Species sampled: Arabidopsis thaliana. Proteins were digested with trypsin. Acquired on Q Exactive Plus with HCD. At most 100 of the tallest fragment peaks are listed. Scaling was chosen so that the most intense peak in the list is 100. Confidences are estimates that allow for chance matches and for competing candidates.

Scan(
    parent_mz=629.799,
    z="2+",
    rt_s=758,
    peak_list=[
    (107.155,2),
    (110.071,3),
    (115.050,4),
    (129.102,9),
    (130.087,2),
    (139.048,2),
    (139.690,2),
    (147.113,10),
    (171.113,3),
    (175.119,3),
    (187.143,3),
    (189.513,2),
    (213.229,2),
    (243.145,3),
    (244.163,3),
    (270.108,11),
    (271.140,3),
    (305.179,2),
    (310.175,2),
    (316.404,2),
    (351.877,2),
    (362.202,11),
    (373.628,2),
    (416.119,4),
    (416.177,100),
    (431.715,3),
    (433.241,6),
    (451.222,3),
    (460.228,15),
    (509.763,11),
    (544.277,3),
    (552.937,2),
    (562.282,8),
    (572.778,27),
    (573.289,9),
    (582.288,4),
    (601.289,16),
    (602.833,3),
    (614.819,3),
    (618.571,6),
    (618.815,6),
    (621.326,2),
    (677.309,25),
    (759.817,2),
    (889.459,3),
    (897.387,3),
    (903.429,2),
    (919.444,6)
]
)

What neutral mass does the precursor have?
1257.583 Da, obtained as 2 × (m/z − 1.00728).

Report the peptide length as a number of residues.
Residues: 10.

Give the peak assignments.
147.11: y1, 362.20: y3, 433.24: y4, 562.28: y5, 677.31: y6, 919.44: y7, 460.23: y7²⁺, 509.76: y8²⁺, 582.29: b4, 897.39: b7, 129.10: y1-H2O, 130.09: y1-NH3, 544.28: y5-H2O, 451.22: y7-H2O²⁺, 416.18: int(EASQ)

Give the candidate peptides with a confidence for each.
(pyro)-QEVK(gg)DEASQK - almost certain, 99%